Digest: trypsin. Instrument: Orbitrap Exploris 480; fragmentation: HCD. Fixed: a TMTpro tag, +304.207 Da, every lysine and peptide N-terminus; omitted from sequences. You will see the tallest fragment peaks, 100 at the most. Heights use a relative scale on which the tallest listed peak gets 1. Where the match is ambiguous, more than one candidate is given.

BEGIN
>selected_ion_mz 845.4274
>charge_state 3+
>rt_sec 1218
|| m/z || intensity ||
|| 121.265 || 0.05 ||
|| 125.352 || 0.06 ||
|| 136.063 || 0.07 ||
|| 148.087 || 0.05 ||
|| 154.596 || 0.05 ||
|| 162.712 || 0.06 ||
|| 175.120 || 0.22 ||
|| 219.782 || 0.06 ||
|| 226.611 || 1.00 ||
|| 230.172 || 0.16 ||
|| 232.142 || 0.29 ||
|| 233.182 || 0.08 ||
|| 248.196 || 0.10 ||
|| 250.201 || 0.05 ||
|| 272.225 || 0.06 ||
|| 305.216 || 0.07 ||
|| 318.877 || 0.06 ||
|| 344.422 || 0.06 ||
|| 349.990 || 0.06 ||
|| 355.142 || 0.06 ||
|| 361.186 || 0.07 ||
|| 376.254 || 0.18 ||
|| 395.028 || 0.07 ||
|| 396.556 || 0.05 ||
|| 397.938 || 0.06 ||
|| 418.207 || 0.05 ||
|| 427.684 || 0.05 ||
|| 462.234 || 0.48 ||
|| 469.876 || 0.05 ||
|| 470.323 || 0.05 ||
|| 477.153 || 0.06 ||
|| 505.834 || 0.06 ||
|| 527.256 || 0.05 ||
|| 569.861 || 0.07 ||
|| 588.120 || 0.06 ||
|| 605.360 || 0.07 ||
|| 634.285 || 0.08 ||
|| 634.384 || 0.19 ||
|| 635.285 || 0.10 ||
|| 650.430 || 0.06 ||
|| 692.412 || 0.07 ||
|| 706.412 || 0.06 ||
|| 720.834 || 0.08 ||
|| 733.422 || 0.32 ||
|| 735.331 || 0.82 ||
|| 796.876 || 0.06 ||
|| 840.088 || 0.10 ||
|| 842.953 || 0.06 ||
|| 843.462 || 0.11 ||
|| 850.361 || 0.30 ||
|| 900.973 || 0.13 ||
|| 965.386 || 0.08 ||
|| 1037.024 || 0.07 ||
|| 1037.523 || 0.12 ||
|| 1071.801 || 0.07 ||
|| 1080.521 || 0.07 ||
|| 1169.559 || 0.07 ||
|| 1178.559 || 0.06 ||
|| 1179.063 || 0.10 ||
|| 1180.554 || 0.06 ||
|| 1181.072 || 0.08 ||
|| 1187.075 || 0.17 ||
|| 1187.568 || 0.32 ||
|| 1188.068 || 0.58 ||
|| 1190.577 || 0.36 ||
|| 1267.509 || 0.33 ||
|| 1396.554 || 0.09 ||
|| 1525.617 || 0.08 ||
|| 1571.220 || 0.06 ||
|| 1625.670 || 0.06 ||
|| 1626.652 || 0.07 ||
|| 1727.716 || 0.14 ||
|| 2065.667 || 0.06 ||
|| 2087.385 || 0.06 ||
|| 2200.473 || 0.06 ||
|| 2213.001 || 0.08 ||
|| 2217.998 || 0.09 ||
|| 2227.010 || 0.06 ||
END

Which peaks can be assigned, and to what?
735.331 y7
462.234 y4
1267.509 y13
850.361 y8
232.142 y2
175.120 y1
634.384 b6 2+
376.254 b1
1037.523 b15 2+ M+1
843.462 b11 2+ M+1
1396.554 y14
965.386 y9
634.285 y6
569.861 b5 2+
1037.024 b15 2+
361.186 y3
305.216 whole tag
1625.670 y16
706.412 b8 2+
505.834 b4 2+
842.953 b11 2+

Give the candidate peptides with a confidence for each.
AKTTQEGSSADDTGDTEGR
Posterior probability: 99%
Could also be: none close

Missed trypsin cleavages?
n = 1; after K2.

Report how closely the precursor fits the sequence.
That is an error of +8.5 ppm, since the calculated m/z is 845.4202.